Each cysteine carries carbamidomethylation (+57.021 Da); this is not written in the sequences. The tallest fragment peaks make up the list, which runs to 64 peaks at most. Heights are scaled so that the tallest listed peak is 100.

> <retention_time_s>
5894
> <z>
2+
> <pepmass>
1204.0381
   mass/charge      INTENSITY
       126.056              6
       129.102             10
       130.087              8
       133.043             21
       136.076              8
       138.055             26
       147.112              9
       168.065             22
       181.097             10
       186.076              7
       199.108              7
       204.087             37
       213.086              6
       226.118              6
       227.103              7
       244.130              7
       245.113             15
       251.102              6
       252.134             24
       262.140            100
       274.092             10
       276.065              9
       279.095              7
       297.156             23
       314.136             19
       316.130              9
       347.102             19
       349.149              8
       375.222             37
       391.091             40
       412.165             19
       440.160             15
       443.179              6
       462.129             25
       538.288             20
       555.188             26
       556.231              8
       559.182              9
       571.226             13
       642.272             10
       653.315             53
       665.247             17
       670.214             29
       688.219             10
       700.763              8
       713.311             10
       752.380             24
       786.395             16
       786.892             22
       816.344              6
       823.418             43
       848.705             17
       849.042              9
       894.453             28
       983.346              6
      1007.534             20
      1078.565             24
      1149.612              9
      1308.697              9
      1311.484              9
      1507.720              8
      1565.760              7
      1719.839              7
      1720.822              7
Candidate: EPACDDPDTEQAALAAVDYIN[Deamidated]K, high
Chemical formula: C101H155N25O41S | Calculated mass: 2406.0533 Da | Intensity explained: 66% | Bond coverage: 13 of 21 | Protein: Alpha-2-HS-glycoprotein (AHSG, P12763) | Residues: 29-50 | Species: Bos taurus | Order not fixed by the main ion series: E1-P2, A3-D6, P7-Q11
Peak annotations:
129.102	y1-H2O
130.087	y1-NH3
133.043	imm(C(cam))
136.076	imm(Y)
147.112	y1
199.108	a2
213.086	internal-DP
227.103	b2
244.130	y2-H2O
245.113	y2-NH3
251.102	internal-DY-CO
262.140	y2
276.065	internal-CD
279.095	internal-DY
314.136	internal-PDT
347.102	internal-ACD
375.222	y3
391.091	internal-CDD
440.160	b4-H2O
443.179	internal-PDTE
462.129	internal-ACDD
538.288	y4
555.188	b5-H2O
559.182	internal-PACDD
642.272	internal-PDTEQA
653.315	y5
670.214	b6-H2O
688.219	b6
752.380	y6
823.418	y7
894.453	y8
983.346	b9-H2O
1007.534	y9
1078.565	y10
1149.612	y11
1311.484	b12-H2O
1719.839	y16

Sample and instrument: The study's record names Homo sapiens and Mus musculus. Sample details: material: exosomes from cell culture supernatant; extract: sequential ultracentrifugation, tryptic digest. Digest: trypsin. How were the ions fragmented? By HCD.